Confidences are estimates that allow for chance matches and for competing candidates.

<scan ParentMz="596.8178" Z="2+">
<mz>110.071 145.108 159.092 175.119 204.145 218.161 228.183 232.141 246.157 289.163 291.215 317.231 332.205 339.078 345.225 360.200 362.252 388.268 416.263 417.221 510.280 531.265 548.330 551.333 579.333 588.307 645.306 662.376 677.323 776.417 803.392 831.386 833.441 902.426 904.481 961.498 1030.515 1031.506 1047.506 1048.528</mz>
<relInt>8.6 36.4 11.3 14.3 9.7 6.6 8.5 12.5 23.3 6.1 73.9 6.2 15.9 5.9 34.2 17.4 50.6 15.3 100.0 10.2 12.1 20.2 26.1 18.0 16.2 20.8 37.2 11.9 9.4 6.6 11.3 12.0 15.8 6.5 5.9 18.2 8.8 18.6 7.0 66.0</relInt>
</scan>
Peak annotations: y1 (291.215), y2 (362.252), y3 (548.330), y4 (662.376), y5 (776.417), y6 (833.441), y7 (904.481), y8 (961.498), b1 (232.141), b2 (289.163), b3 (360.200), b4 (417.221), b5 (531.265), b6 (645.306), b7 (831.386), b8 (902.426), y2-NH3 (345.225), a1 (204.145), a3 (332.205), a7 (803.392), prec-NH3²⁺ (588.307), imm W (159.092), whole tag (145.108)
Possible sequences:
1. [iTRAQ4plex]-SGAGNNWAK[iTRAQ4plex] (prob. 99%)
Elemental formula: C46[13C]6H81N15[15N]2O15
Calculated mass: 1191.6240 Da
Matched intensity: 58%
Residues whose order the peaks leave open: none

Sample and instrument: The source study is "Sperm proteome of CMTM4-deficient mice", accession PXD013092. Source species: Mus musculus. Experimental condition: material: sperm; itraq mix: Cmtm4 knockout and wild type. Enzymatic digestion was performed using trypsin. The mass spectrometer was Q Exactive.